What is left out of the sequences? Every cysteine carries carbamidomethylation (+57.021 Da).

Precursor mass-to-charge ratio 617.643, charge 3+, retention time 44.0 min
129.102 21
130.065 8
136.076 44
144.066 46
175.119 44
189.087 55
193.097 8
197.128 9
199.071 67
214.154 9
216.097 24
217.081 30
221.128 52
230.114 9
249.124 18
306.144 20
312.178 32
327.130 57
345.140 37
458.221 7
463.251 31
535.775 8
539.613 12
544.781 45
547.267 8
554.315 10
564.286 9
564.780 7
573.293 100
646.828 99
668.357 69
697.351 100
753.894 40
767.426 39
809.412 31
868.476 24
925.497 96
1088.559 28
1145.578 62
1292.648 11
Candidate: DTQLTFGYGTVNK[GG]HR (very strong, 99%)
Modifications: a diglycine remnant of ubiquitin on K13
Molecular formula: C80H123N25O26
Calculated mass: 1849.9071 Da
Intensity explained: 90%
Bonds covered: 13 of 14
Order not fixed by the main ion series: D1-T2
Peak identities:
175.119 → y1
312.178 → y2
554.315 → y3
668.357 → y4
767.426 → y5
868.476 → y6
925.497 → y7
463.251 → y7^2
1088.559 → y8
544.781 → y8^2
1145.578 → y9
573.293 → y9^2
1292.648 → y10
646.828 → y10^2
697.351 → y11^2
753.894 → y12^2
217.081 → b2
345.140 → b3
458.221 → b4
535.775 → y8-H2O^2
564.286 → y9-H2O^2
564.780 → y9-NH3^2
809.412 → y13-NH3^2
199.071 → b2-H2O
327.130 → b3-H2O
189.087 → a2
221.128 → int. TF-CO
230.114 → int. TQ
249.124 → int. TF
306.144 → int. TFG
136.076 → imm Y

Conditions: Derived from Mus musculus. The sample: material: macrophages; treatment: vehicle (PBS); extract: K-ε-GG ubiquitin remnant peptide enrichment. Digestion protease: trypsin. The instrument was Q Exactive, and the fragmentation method was HCD.